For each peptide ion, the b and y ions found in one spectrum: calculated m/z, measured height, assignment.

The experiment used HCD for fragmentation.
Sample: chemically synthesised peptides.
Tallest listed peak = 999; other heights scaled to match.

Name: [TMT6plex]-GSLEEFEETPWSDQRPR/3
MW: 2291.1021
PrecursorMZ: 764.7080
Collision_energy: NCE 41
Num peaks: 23
175.1190 190 y1
272.1717 370 y2
278.6693 529 y4++
287.1917 60 b1
374.2237 210 b2
379.6988 20 y6++
428.2728 40 y3
472.7385 30 y7++
487.3078 300 b3
521.2649 190 y8++
556.3314 250 y4
571.7887 60 y9++
616.3503 619 b4
636.3100 20 y10++
671.3583 20 y5
745.3929 999 b5
758.3904 40 y6
892.4614 300 b6
944.4697 50 y7
1021.5040 220 b7
1041.5225 70 y8
1150.5465 100 b8
1251.5942 30 b9

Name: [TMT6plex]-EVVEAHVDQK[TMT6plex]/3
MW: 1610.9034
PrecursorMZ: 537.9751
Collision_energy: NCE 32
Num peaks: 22
252.6708 10 y2++
359.2128 40 b1
359.7185 10 y4++
376.2757 170 y1
428.2479 250 y5++
447.7478 999 b6++
458.2812 70 b2
463.7665 270 y6++
497.2820 190 b7++
504.3343 380 y2
528.2878 10 y7++
554.7955 220 b8++
557.3496 80 b3
577.8220 10 y8++
618.8247 30 b9++
619.3613 649 y3
627.3562 20 y9++
686.3922 290 b4
718.4297 320 y4
757.4293 509 b5
855.4886 20 y5
894.4882 30 b6

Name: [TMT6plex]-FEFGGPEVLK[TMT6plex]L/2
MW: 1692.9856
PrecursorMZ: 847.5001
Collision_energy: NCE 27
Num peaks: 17
377.2386 290 b1
489.3598 190 y2
506.2812 460 b2
602.4438 210 y3
653.3496 270 b3
701.5123 140 y4
710.3711 150 b4
767.3926 210 b5
781.9528 999 b10++
927.6076 150 y6
984.6291 110 y7
993.4879 110 b7
1041.6505 260 y8
1092.5563 90 b8
1188.7190 200 y9
1205.6404 130 b9
1317.7616 130 y10

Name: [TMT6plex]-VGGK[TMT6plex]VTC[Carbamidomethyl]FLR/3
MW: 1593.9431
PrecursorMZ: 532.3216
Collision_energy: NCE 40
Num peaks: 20
175.1190 999 y1
288.2030 50 y2
329.2386 180 b1
386.2601 80 b2
400.7733 240 b4++
435.2714 60 y3
443.2816 40 b3
450.3076 220 b5++
500.8314 260 b6++
580.8467 509 b7++
595.3021 60 y4
605.3524 50 y8++
633.8632 390 y9++
654.3809 200 b8++
696.3497 110 y5
710.9230 210 b9++
795.4182 70 y6
800.5394 20 b4
1209.6975 80 y8
1266.7190 110 y9

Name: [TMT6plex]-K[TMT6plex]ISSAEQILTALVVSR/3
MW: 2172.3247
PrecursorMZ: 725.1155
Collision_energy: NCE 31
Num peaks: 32
175.1190 80 y1
262.1510 40 y2
294.2177 20 b1++
350.7597 50 b2++
361.2194 60 y3
394.2757 60 b3++
437.7917 70 b4++
460.2878 90 y4
473.3103 100 b5++
537.8316 350 b6++
573.3719 120 y5
587.4281 20 b1
601.8609 999 b7++
644.4090 300 y6
658.4030 959 b8++
714.9449 529 b9++
745.4567 509 y7
765.4688 190 b10++
800.9874 130 b11++
857.5294 130 b12++
858.5407 569 y8
907.0636 60 b13++
945.6133 20 b5
971.6248 200 y9
1074.6559 80 b6
1099.6833 140 y10
1202.7145 60 b7
1228.7260 60 y11
1299.7631 40 y12
1315.7986 40 b8
1386.7952 30 y13
1473.8271 40 y14